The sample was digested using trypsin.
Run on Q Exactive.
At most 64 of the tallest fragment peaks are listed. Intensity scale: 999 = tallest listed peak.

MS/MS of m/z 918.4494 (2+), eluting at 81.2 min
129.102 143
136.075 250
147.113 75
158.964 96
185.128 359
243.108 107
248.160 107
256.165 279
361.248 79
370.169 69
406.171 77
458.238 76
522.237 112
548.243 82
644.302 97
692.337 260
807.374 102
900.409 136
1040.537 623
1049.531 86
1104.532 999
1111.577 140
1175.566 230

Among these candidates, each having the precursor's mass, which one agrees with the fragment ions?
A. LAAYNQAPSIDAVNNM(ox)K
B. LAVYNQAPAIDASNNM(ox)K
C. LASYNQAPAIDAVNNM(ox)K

A = LAAYNQAPSIDAVNNM(ox)K. Number of matched b and y ions: 7 for A, 3 for B and 5 for C.

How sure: 99%
Ions assigned: 129.102 [y1-H2O], 136.075 [Imm-Y], 147.113 [y1], 185.128 [b2], 243.108 [internal-NQ], 256.165 [b3], 406.171 [internal-YNQ], 522.237 [y4], 644.302 [b6-NH3], 692.337 [y6], 1040.537 [y10-CH4SO], 1104.532 [y10], 1111.577 [y11-CH4SO], 1175.566 [y11]